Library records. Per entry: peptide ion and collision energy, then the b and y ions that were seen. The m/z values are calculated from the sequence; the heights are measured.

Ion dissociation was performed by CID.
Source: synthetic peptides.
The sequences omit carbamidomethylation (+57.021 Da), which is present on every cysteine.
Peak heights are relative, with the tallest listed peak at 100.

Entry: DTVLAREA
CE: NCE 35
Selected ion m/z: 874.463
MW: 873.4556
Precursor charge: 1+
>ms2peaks
• 429.234 — 3 (b4);
• 446.236 — 2 (y4);
• 500.271 — 2 (b5);
• 559.320 — 2 (y5);
• 656.373 — 8 (b6);
• 658.388 — 2 (y6);
• 759.436 — 100 (y7);
• 785.415 — 29 (b7)
END

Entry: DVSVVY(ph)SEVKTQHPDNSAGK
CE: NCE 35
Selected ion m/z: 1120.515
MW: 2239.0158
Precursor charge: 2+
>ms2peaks
• 362.203 — 2 (y4);
• 401.203 — 2 (b4);
• 476.246 — 14 (y5);
• 500.271 — 5 (b5);
• 591.273 — 4 (y6);
• 591.797 — 2 (y11++);
• 644.297 — 1 (b11++);
• 688.326 — 50 (y7);
• 743.301 — 4 (b6);
• 749.368 — 2 (y14++);
• 825.385 — 14 (y8);
• 830.333 — 2 (b7);
• 870.883 — 7 (y15++);
• 882.896 — 2 (b15++);
• 920.417 — 6 (y16++);
• 939.917 — 2 (b16++);
• 953.444 — 5 (y9);
• 959.376 — 6 (b8);
• 969.951 — 7 (y17++);
• 983.433 — 2 (b17++);
• 1013.468 — 10 (y18++);
• 1018.952 — 6 (b18++);
• 1047.462 — 4 (b19++);
• 1054.491 — 45 (y10);
• 1058.444 — 18 (b9);
• 1063.002 — 100 (y19++);
• 1182.586 — 20 (y11);
• 1281.655 — 10 (y12);
• 1287.587 — 3 (b11);
• 1410.697 — 5 (y13);
• 1415.645 — 9 (b12);
• 1497.729 — 8 (y14);
• 1552.704 — 37 (b13);
• 1740.759 — 6 (y15);
• 1764.784 — 14 (b15);
• 1878.827 — 2 (b16)
END

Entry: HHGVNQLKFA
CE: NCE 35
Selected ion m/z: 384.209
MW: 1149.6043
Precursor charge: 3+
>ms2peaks
• 216.111 — 9 (b4++);
• 237.123 — 18 (y2);
• 239.655 — 2 (y4++);
• 273.133 — 53 (b5++);
• 275.125 — 14 (b2);
• 303.684 — 9 (y5++);
• 332.147 — 5 (b3);
• 337.162 — 100 (b6++);
• 360.706 — 74 (y6++);
• 365.218 — 44 (y3);
• 393.704 — 11 (b7++);
• 410.240 — 2 (y7++);
• 431.215 — 53 (b4);
• 438.751 — 4 (y8++);
• 457.751 — 12 (b8++);
• 478.302 — 65 (y4);
• 507.280 — 2 (y9++);
• 531.286 — 25 (b9++);
• 545.258 — 12 (b5);
• 606.361 — 19 (y5);
• 673.316 — 5 (b6);
• 720.404 — 7 (y6);
• 786.401 — 5 (b7)
END

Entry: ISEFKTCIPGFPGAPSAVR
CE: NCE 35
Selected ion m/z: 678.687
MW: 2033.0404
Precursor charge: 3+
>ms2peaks
• 274.187 — 2 (y2);
• 300.677 — 2 (y6++);
• 330.166 — 1 (b3);
• 377.714 — 39 (y8++);
• 432.257 — 2 (y4);
• 433.707 — 2 (b7++);
• 451.248 — 6 (y9++);
• 477.234 — 4 (b4);
• 490.250 — 3 (b8++);
• 528.285 — 70 (y11++);
• 529.309 — 31 (y5);
• 538.776 — 2 (b9++);
• 567.287 — 3 (b10++);
• 584.827 — 6 (y12++);
• 600.346 — 5 (y6);
• 605.329 — 2 (b5);
• 640.821 — 35 (b11++);
• 657.368 — 15 (y7);
• 664.843 — 5 (y13++);
• 715.366 — 1 (y14++);
• 717.858 — 2 (b13++);
• 753.376 — 9 (b14++);
• 754.421 — 100 (y8);
• 779.414 — 6 (y15++);
• 801.903 — 2 (b15++);
• 845.419 — 2 (b16++);
• 852.948 — 3 (y16++);
• 866.408 — 7 (b7);
• 880.937 — 1 (b17++);
• 901.489 — 3 (y9);
• 917.469 — 6 (y17++);
• 930.472 — 2 (b18++);
• 958.510 — 3 (y10);
• 960.985 — 3 (y18++);
• 979.492 — 29 (b8);
• 1055.563 — 9 (y11);
• 1133.566 — 2 (b10);
• 1280.634 — 16 (b11)
END

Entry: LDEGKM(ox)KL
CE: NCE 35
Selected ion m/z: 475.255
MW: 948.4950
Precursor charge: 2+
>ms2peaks
• 229.118 — 31 (b2);
• 260.197 — 3 (y2);
• 296.678 — 4 (y5++);
• 358.161 — 7 (b3);
• 361.199 — 46 (y6++);
• 407.232 — 8 (y3);
• 409.707 — 22 (b7++);
• 415.182 — 1 (b4);
• 418.713 — 100 (y7++);
• 535.327 — 3 (y4);
• 543.277 — 3 (b5);
• 592.349 — 26 (y5);
• 690.313 — 5 (b6);
• 721.391 — 24 (y6);
• 818.408 — 6 (b7);
• 836.418 — 13 (y7)
END

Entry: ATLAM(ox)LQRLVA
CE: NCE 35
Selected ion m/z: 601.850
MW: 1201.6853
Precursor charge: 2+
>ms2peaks
• 451.250 — 9 (b8++);
• 458.309 — 3 (y4);
• 507.792 — 47 (b9++);
• 515.807 — 1 (y9++);
• 557.326 — 100 (b10++);
• 586.367 — 3 (y5);
• 745.391 — 2 (b7);
• 901.492 — 3 (b8);
• 1014.576 — 9 (b9)
END

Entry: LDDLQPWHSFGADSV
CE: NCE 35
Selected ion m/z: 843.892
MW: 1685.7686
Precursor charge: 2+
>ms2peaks
• 320.145 — 2 (y3);
• 344.145 — 11 (b3);
• 448.204 — 1 (y5);
• 457.229 — 8 (b4);
• 585.288 — 27 (b5);
• 595.272 — 2 (y6);
• 648.804 — 4 (b11++);
• 672.323 — 2 (y12++);
• 682.304 — 6 (y7);
• 684.323 — 4 (b12++);
• 729.836 — 4 (y13++);
• 741.836 — 26 (b13++);
• 785.352 — 31 (b14++);
• 787.350 — 6 (y14++);
• 819.363 — 7 (y8);
• 868.420 — 2 (b7);
• 1005.442 — 7 (y9);
• 1092.511 — 3 (b9);
• 1102.495 — 100 (y10);
• 1230.554 — 6 (y11);
• 1239.579 — 10 (b10);
• 1296.601 — 4 (b11);
• 1367.638 — 10 (b12);
• 1482.665 — 2 (b13)
END

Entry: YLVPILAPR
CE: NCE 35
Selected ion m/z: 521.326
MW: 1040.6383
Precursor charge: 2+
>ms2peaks
• 272.172 — 2 (y2);
• 277.155 — 49 (b2);
• 333.719 — 17 (y6++);
• 343.209 — 4 (y3);
• 376.223 — 44 (b3);
• 383.253 — 16 (y7++);
• 456.293 — 4 (y4);
• 569.377 — 1 (y5);
• 586.360 — 1 (b5);
• 666.430 — 100 (y6);
• 699.444 — 3 (b6);
• 765.498 — 14 (y7);
• 770.481 — 1 (b7)
END